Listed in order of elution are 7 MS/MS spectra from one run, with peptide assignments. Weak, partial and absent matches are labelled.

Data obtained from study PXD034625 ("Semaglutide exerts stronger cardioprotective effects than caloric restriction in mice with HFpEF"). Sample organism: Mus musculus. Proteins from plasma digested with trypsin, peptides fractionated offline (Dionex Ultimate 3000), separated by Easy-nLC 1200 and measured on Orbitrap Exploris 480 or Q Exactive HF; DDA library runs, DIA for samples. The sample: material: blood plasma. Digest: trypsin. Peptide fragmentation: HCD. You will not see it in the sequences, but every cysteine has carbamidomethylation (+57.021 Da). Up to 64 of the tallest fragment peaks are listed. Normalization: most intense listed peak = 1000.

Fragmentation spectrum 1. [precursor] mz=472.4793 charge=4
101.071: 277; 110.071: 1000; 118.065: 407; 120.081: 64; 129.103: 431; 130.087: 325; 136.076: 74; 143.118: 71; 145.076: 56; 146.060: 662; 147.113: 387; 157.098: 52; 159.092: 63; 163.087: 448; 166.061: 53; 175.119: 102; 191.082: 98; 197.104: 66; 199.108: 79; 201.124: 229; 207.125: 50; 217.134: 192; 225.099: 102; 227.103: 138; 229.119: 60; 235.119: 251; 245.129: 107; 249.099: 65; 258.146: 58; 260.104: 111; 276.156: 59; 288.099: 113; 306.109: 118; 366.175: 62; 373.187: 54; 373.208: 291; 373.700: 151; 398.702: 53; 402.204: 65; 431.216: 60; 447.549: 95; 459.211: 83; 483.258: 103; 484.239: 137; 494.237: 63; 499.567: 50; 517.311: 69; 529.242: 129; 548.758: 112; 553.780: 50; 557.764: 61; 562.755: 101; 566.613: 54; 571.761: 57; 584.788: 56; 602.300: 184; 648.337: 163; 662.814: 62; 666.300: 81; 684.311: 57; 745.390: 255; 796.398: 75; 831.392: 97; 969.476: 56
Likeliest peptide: W(+3.99)DLQHPHSHPFQPEK
Match confidence: fairly confident
Mods: oxidation to kynurenine on W1
Error: +1.1 ppm
Peak annotations:
101.071: 277 (immonium Q); 110.071: 1000 (immonium H); 118.065: 407 (unknown); 120.081: 64 (immonium F); 129.103: 431 (y1-H2O); 130.087: 325 (y1-NH3); 136.076: 74 (unknown); 143.118: 71 (unknown); 145.076: 56 (unknown); 146.060: 662 (unknown); 147.113: 387 (y1); 157.098: 52 (unknown); 159.092: 63 (immonium W); 163.087: 448 (a1); 166.061: 53 (unknown); 175.119: 102 (unknown); 191.082: 98 (unknown); 197.104: 66 (HS-CO internal); 199.108: 79 (PE-CO internal); 201.124: 229 (DL-CO internal); 207.125: 50 (HP-CO internal); 217.134: 192 (PF-CO internal); 225.099: 102 (HS internal); 227.103: 138 (PE internal); 229.119: 60 (DL internal); 235.119: 251 (HP internal); 245.129: 107 (PF internal); 249.099: 65 (unknown); 258.146: 58 (y2-H2O); 260.104: 111 (unknown); 276.156: 59 (y2); 288.099: 113 (b2-H2O); 306.109: 118 (b2); 366.175: 62 (unknown); 373.187: 54 (PFQ internal); 373.208: 291 (y3); 373.700: 151 (unknown); 398.702: 53 (unknown); 402.204: 65 (unknown); 431.216: 60 (unknown); 447.549: 95 (unknown); 459.211: 83 (HPHS internal); 483.258: 103 (y4-H2O); 484.239: 137 (y4-NH3); 494.237: 63 (DLQH internal); 499.567: 50 (unknown); 517.311: 69 (unknown); 529.242: 129 (b4-H2O); 548.758: 112 (unknown); 553.780: 50 (unknown); 557.764: 61 (unknown); 562.755: 101 (b9-H2O^2); 566.613: 54 (unknown); 571.761: 57 (b9^2); 584.788: 56 (unknown); 602.300: 184 (y10^2); 648.337: 163 (y5); 662.814: 62 (unknown); 666.300: 81 (b5-H2O); 684.311: 57 (b5); 745.390: 255 (y6); 796.398: 75 (unknown); 831.392: 97 (unknown); 969.476: 56 (y8)

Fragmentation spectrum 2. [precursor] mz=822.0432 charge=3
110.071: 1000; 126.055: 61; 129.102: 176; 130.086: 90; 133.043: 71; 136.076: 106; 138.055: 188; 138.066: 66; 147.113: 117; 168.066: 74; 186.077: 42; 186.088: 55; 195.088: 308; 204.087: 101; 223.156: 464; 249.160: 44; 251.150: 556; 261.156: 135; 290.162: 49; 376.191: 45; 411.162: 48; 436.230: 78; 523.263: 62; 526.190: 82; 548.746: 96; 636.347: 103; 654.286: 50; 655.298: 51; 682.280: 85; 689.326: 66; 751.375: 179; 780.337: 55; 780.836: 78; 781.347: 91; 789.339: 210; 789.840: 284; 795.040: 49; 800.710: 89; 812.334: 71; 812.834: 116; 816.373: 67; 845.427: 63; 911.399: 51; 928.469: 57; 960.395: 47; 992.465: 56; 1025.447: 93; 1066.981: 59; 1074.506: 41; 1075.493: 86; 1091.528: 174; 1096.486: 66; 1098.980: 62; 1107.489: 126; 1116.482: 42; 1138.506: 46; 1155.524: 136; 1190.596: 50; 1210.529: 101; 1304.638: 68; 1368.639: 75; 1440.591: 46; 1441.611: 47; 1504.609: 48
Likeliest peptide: HLGQSLDCNANVYM(+15.99)RPW(+15.99)ENK
Match confidence: tentative
Next best: HLGQSLDCNANVYM(+15.99)RP(+15.99)WENK (doubtful)
These differ only in where the modification sits.
Peak annotations, assuming the first:
110.071: 1000 (immonium H); 126.055: 61 (unknown); 129.102: 176 (y1-H2O); 130.086: 90 (y1-NH3); 133.043: 71 (immonium C(cam)); 136.076: 106 (immonium Y); 138.055: 188 (unknown); 138.066: 66 (unknown); 147.113: 117 (y1); 168.066: 74 (unknown); 186.077: 42 (unknown); 186.088: 55 (GQ internal); 195.088: 308 (unknown); 204.087: 101 (unknown); 223.156: 464 (a2); 249.160: 44 (unknown); 251.150: 556 (b2); 261.156: 135 (y2); 290.162: 49 (b3-H2O); 376.191: 45 (b7^2); 411.162: 48 (unknown); 436.230: 78 (b4); 523.263: 62 (b5); 526.190: 82 (unknown); 548.746: 96 (b10^2); 636.347: 103 (b6); 654.286: 50 (unknown); 655.298: 51 (b12^2); 682.280: 85 (unknown); 689.326: 66 (y5); 751.375: 179 (b7); 780.337: 55 (unknown); 780.836: 78 (unknown); 781.347: 91 (unknown); 789.339: 210 (unknown); 789.840: 284 (unknown); 795.040: 49 (unknown); 800.710: 89 (precursor-CH4SO^3); 812.334: 71 (unknown); 812.834: 116 (unknown); 816.373: 67 (precursor-NH3^3); 845.427: 63 (y6); 911.399: 51 (b8); 928.469: 57 (y7-CH4SO); 960.395: 47 (unknown); 992.465: 56 (y7); 1025.447: 93 (b9); 1066.981: 59 (unknown); 1074.506: 41 (unknown); 1075.493: 86 (y18-CH4SO^2); 1091.528: 174 (y8-CH4SO); 1096.486: 66 (b10); 1098.980: 62 (y18-NH3^2); 1107.489: 126 (y18^2); 1116.482: 42 (unknown); 1138.506: 46 (y8-NH3); 1155.524: 136 (y8); 1190.596: 50 (y9-CH4SO); 1210.529: 101 (b11); 1304.638: 68 (y10-CH4SO); 1368.639: 75 (y10); 1440.591: 46 (unknown); 1441.611: 47 (unknown); 1504.609: 48 (unknown)

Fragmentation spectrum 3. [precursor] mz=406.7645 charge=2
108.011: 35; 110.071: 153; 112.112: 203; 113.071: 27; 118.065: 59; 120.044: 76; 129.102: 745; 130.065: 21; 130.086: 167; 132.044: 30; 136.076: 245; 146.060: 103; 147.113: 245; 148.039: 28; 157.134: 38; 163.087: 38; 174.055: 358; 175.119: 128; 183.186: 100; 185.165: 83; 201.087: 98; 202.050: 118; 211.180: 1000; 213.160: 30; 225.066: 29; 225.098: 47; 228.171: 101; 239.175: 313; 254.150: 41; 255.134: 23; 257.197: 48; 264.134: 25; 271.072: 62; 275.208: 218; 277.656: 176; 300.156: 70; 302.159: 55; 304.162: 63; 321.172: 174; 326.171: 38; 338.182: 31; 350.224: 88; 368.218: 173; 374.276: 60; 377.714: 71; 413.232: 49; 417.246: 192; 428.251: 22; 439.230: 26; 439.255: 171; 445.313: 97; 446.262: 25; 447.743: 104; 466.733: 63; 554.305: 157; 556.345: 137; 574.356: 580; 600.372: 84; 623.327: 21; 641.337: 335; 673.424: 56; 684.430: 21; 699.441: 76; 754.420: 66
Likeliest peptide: (+26.02)-IVEAVKK
Match confidence: leaning
Peak annotations:
108.011: 35 (unknown); 110.071: 153 (unknown); 112.112: 203 (a1); 113.071: 27 (unknown); 118.065: 59 (unknown); 120.044: 76 (unknown); 129.102: 745 (y1-H2O); 130.065: 21 (unknown); 130.086: 167 (y1-NH3); 132.044: 30 (unknown); 136.076: 245 (unknown); 146.060: 103 (unknown); 147.113: 245 (y1); 148.039: 28 (unknown); 157.134: 38 (unknown); 163.087: 38 (unknown); 174.055: 358 (unknown); 175.119: 128 (unknown); 183.186: 100 (unknown); 185.165: 83 (unknown); 201.087: 98 (EA internal); 202.050: 118 (unknown); 211.180: 1000 (a2); 213.160: 30 (unknown); 225.066: 29 (unknown); 225.098: 47 (unknown); 228.171: 101 (VK internal); 239.175: 313 (b2); 254.150: 41 (unknown); 255.134: 23 (unknown); 257.197: 48 (y2-H2O); 264.134: 25 (unknown); 271.072: 62 (unknown); 275.208: 218 (y2); 277.656: 176 (unknown); 300.156: 70 (VEA internal); 302.159: 55 (unknown); 304.162: 63 (unknown); 321.172: 174 (unknown); 326.171: 38 (unknown); 338.182: 31 (unknown); 350.224: 88 (unknown); 368.218: 173 (b3); 374.276: 60 (y3); 377.714: 71 (unknown); 413.232: 49 (unknown); 417.246: 192 (unknown); 428.251: 22 (EAVK internal); 439.230: 26 (unknown); 439.255: 171 (b4); 445.313: 97 (y4); 446.262: 25 (unknown); 447.743: 104 (unknown); 466.733: 63 (unknown); 554.305: 157 (unknown); 556.345: 137 (y5-H2O); 574.356: 580 (y5); 600.372: 84 (unknown); 623.327: 21 (unknown); 641.337: 335 (unknown); 673.424: 56 (y6); 684.430: 21 (unknown); 699.441: 76 (unknown); 754.420: 66 (unknown)

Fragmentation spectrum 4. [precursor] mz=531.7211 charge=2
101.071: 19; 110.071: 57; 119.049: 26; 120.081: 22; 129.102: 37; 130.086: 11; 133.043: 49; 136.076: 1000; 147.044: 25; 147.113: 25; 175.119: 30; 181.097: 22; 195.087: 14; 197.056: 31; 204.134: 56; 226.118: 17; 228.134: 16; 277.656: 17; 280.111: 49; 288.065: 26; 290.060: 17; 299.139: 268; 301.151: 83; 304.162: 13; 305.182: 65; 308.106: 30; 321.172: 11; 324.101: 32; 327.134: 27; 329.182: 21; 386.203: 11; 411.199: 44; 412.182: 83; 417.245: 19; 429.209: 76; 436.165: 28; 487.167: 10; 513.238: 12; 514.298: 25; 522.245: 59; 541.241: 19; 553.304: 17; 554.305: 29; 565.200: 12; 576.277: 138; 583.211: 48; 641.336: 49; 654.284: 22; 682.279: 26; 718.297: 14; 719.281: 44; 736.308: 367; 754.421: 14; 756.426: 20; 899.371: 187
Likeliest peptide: YYCFQGN(-17.03)K
Match confidence: leaning
Peak annotations:
101.071: 19 (immonium Q); 110.071: 57 (unknown); 119.049: 26 (unknown); 120.081: 22 (immonium F); 129.102: 37 (y1-H2O); 130.086: 11 (y1-NH3); 133.043: 49 (immonium C(cam)); 136.076: 1000 (immonium Y); 147.044: 25 (unknown); 147.113: 25 (y1); 175.119: 30 (unknown); 181.097: 22 (unknown); 195.087: 14 (unknown); 197.056: 31 (unknown); 204.134: 56 (unknown); 226.118: 17 (y2-H2O); 228.134: 16 (unknown); 277.656: 17 (unknown); 280.111: 49 (CF-CO internal); 288.065: 26 (unknown); 290.060: 17 (unknown); 299.139: 268 (a2); 301.151: 83 (y3); 304.162: 13 (unknown); 305.182: 65 (unknown); 308.106: 30 (CF internal); 321.172: 11 (unknown); 324.101: 32 (YC internal); 327.134: 27 (b2); 329.182: 21 (unknown); 386.203: 11 (unknown); 411.199: 44 (y4-H2O); 412.182: 83 (y4-NH3); 417.245: 19 (unknown); 429.209: 76 (y4); 436.165: 28 (CFQ internal); 487.167: 10 (b3); 513.238: 12 (unknown); 514.298: 25 (unknown); 522.245: 59 (unknown); 541.241: 19 (unknown); 553.304: 17 (unknown); 554.305: 29 (unknown); 565.200: 12 (unknown); 576.277: 138 (y5); 583.211: 48 (unknown); 641.336: 49 (unknown); 654.284: 22 (unknown); 682.279: 26 (unknown); 718.297: 14 (unknown); 719.281: 44 (y6-NH3); 736.308: 367 (y6); 754.421: 14 (unknown); 756.426: 20 (unknown); 899.371: 187 (y7)

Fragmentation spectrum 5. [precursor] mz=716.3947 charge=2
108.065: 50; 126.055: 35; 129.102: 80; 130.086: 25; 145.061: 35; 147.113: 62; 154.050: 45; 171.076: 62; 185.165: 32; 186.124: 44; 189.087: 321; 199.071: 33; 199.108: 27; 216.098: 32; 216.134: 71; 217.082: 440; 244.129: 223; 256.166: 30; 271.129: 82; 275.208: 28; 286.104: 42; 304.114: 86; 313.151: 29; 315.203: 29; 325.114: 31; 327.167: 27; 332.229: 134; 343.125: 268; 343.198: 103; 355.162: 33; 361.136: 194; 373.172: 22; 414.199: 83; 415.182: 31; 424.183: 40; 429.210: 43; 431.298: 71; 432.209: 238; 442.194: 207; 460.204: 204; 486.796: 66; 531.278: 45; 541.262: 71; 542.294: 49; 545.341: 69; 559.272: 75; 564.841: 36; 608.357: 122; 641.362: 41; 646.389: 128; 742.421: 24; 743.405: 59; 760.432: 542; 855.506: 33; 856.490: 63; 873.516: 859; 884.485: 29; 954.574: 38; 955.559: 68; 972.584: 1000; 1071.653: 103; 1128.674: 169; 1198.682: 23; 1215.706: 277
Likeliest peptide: SESGVVINTNVGKK
Match confidence: confident
Mods: none
Error: +1.4 ppm
Peak annotations:
108.065: 50 (unknown); 126.055: 35 (unknown); 129.102: 80 (y1-H2O); 130.086: 25 (y1-NH3); 145.061: 35 (SG internal); 147.113: 62 (y1); 154.050: 45 (unknown); 171.076: 62 (unknown); 185.165: 32 (unknown); 186.124: 44 (GK internal); 189.087: 321 (a2); 199.071: 33 (b2-H2O); 199.108: 27 (unknown); 216.098: 32 (NT internal); 216.134: 71 (unknown); 217.082: 440 (b2); 244.129: 223 (SGV internal); 256.166: 30 (GVV internal); 271.129: 82 (unknown); 275.208: 28 (y2); 286.104: 42 (b3-H2O); 304.114: 86 (b3); 313.151: 29 (unknown); 315.203: 29 (y3-NH3); 325.114: 31 (unknown); 327.167: 27 (unknown); 332.229: 134 (y3); 343.125: 268 (b4-H2O); 343.198: 103 (SGVV internal); 355.162: 33 (unknown); 361.136: 194 (b4); 373.172: 22 (ESGV internal); 414.199: 83 (unknown); 415.182: 31 (unknown); 424.183: 40 (unknown); 429.210: 43 (NTNV internal); 431.298: 71 (y4); 432.209: 238 (a5); 442.194: 207 (b5-H2O); 460.204: 204 (b5); 486.796: 66 (y9^2); 531.278: 45 (a6); 541.262: 71 (b6-H2O); 542.294: 49 (unknown); 545.341: 69 (y5); 559.272: 75 (b6); 564.841: 36 (y11^2); 608.357: 122 (y12^2); 641.362: 41 (unknown); 646.389: 128 (y6); 742.421: 24 (y7-H2O); 743.405: 59 (y7-NH3); 760.432: 542 (y7); 855.506: 33 (y8-H2O); 856.490: 63 (y8-NH3); 873.516: 859 (y8); 884.485: 29 (unknown); 954.574: 38 (y9-H2O); 955.559: 68 (y9-NH3); 972.584: 1000 (y9); 1071.653: 103 (y10); 1128.674: 169 (y11); 1198.682: 23 (y12-NH3); 1215.706: 277 (y12)

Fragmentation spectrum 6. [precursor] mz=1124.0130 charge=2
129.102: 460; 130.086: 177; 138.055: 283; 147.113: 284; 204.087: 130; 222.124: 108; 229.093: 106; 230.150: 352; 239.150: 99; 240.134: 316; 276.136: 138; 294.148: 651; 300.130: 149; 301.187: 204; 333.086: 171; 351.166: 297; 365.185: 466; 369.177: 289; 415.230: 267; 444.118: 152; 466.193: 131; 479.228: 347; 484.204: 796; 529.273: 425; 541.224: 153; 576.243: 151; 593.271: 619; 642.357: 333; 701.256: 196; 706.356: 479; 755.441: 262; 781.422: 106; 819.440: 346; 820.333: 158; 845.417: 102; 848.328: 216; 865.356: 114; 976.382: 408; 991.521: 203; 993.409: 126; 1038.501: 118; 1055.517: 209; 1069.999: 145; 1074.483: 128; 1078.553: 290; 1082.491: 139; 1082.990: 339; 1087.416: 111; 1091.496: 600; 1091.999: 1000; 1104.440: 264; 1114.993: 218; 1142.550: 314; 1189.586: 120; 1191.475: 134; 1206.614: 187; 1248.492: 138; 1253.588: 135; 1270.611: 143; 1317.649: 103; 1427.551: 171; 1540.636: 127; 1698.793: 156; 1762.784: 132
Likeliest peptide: QKEN(+0.98)GCFQQSGYLLNNAM(+15.99)K
Match confidence: confident
Mods: deamidation on N4 and oxidation on M18
Error: +0.8 ppm
Peak annotations:
129.102: 460 (y1-H2O); 130.086: 177 (y1-NH3); 138.055: 283 (unknown); 147.113: 284 (y1); 204.087: 130 (unknown); 222.124: 108 (unknown); 229.093: 106 (NN internal); 230.150: 352 (y2-CH4SO); 239.150: 99 (b2-H2O); 240.134: 316 (b2-NH3); 276.136: 138 (y2-H2O); 294.148: 651 (y2); 300.130: 149 (NNA internal); 301.187: 204 (y3-CH4SO); 333.086: 171 (N(+0.98)GC internal); 351.166: 297 (unknown); 365.185: 466 (y3); 369.177: 289 (b3-NH3); 415.230: 267 (y4-CH4SO); 444.118: 152 (unknown); 466.193: 131 (unknown); 479.228: 347 (y4); 484.204: 796 (b4-NH3); 529.273: 425 (y5-CH4SO); 541.224: 153 (b5-NH3); 576.243: 151 (y5-NH3); 593.271: 619 (y5); 642.357: 333 (y6-CH4SO); 701.256: 196 (b6-NH3); 706.356: 479 (y6); 755.441: 262 (y7-CH4SO); 781.422: 106 (unknown); 819.440: 346 (y7); 820.333: 158 (unknown); 845.417: 102 (unknown); 848.328: 216 (b7-NH3); 865.356: 114 (b7); 976.382: 408 (b8-NH3); 991.521: 203 (unknown); 993.409: 126 (b8); 1038.501: 118 (unknown); 1055.517: 209 (unknown); 1069.999: 145 (unknown); 1074.483: 128 (unknown); 1078.553: 290 (unknown); 1082.491: 139 (unknown); 1082.990: 339 (unknown); 1087.416: 111 (unknown); 1091.496: 600 (unknown); 1091.999: 1000 (unknown); 1104.440: 264 (b9-NH3); 1114.993: 218 (unknown); 1142.550: 314 (unknown); 1189.586: 120 (unknown); 1191.475: 134 (b10-NH3); 1206.614: 187 (unknown); 1248.492: 138 (b11-NH3); 1253.588: 135 (unknown); 1270.611: 143 (unknown); 1317.649: 103 (unknown); 1427.551: 171 (unknown); 1540.636: 127 (unknown); 1698.793: 156 (unknown); 1762.784: 132 (unknown)

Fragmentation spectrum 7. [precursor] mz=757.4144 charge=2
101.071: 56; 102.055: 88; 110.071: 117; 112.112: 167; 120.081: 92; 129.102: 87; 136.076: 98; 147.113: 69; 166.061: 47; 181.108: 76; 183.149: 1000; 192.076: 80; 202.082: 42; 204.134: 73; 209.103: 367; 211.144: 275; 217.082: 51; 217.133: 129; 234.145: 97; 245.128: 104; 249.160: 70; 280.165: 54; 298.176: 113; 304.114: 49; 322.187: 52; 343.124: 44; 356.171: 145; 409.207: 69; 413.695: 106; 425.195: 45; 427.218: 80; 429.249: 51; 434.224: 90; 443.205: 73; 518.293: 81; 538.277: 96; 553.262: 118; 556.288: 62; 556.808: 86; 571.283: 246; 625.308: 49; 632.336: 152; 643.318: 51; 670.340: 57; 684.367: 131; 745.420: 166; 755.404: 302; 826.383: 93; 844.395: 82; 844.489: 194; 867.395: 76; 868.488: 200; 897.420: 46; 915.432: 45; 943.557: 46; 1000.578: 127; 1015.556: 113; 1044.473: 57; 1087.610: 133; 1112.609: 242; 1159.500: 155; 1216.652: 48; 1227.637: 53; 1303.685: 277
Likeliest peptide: (+26.02)-AISESGVVINTNVGK
Match confidence: fairly confident
Mods: an acetaldehyde adduct on the N-terminus
Error: -0.3 ppm
Peak annotations:
101.071: 56 (unknown); 102.055: 88 (immonium E); 110.071: 117 (unknown); 112.112: 167 (unknown); 120.081: 92 (unknown); 129.102: 87 (y1-H2O); 136.076: 98 (unknown); 147.113: 69 (y1); 166.061: 47 (unknown); 181.108: 76 (unknown); 183.149: 1000 (a2); 192.076: 80 (unknown); 202.082: 42 (unknown); 204.134: 73 (y2); 209.103: 367 (unknown); 211.144: 275 (b2); 217.082: 51 (SE internal); 217.133: 129 (unknown); 234.145: 97 (unknown); 245.128: 104 (unknown); 249.160: 70 (unknown); 280.165: 54 (b3-H2O); 298.176: 113 (b3); 304.114: 49 (SES internal); 322.187: 52 (unknown); 343.124: 44 (unknown); 356.171: 145 (unknown); 409.207: 69 (b4-H2O); 413.695: 106 (unknown); 425.195: 45 (unknown); 427.218: 80 (b4); 429.249: 51 (unknown); 434.224: 90 (unknown); 443.205: 73 (unknown); 518.293: 81 (y5); 538.277: 96 (unknown); 553.262: 118 (b6-H2O); 556.288: 62 (unknown); 556.808: 86 (unknown); 571.283: 246 (unknown); 625.308: 49 (unknown); 632.336: 152 (y6); 643.318: 51 (unknown); 670.340: 57 (b7); 684.367: 131 (unknown); 745.420: 166 (y7); 755.404: 302 (unknown); 826.383: 93 (unknown); 844.395: 82 (unknown); 844.489: 194 (y8); 867.395: 76 (unknown); 868.488: 200 (unknown); 897.420: 46 (unknown); 915.432: 45 (unknown); 943.557: 46 (y9); 1000.578: 127 (y10); 1015.556: 113 (unknown); 1044.473: 57 (unknown); 1087.610: 133 (y11); 1112.609: 242 (unknown); 1159.500: 155 (unknown); 1216.652: 48 (y12); 1227.637: 53 (unknown); 1303.685: 277 (y13)